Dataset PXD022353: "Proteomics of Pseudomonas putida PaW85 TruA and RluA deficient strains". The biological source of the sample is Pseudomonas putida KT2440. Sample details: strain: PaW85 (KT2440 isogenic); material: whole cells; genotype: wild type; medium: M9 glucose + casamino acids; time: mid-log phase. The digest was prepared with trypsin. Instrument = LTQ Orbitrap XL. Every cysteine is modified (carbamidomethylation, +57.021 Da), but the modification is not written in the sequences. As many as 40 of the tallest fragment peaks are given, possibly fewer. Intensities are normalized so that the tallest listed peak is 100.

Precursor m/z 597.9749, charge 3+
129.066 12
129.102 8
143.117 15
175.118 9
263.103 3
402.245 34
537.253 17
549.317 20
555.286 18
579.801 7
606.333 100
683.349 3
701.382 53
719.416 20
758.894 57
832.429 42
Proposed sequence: GAFDARPKDDIGFGVAR [99%]
Modified residues: none
Calculated mass: 1790.9064 Da
Intensity explained: 92%
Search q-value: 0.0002
Protein match: Carbohydrate-selective porin (oprB-I, Q88P34)
Organism: Pseudomonas putida
Order not shown by the fragments: G1-A2, A5-D10, G14-A16
Assigned peaks:
- 129.07: b2
- 175.12: y1
- 263.10: int. FD
- 402.25: y4
- 537.25: b10 2+
- 549.32: y5
- 555.29: y15 3+
- 606.33: y6
- 701.38: y13 2+
- 719.42: y7
- 758.89: y14 2+
- 832.43: y15 2+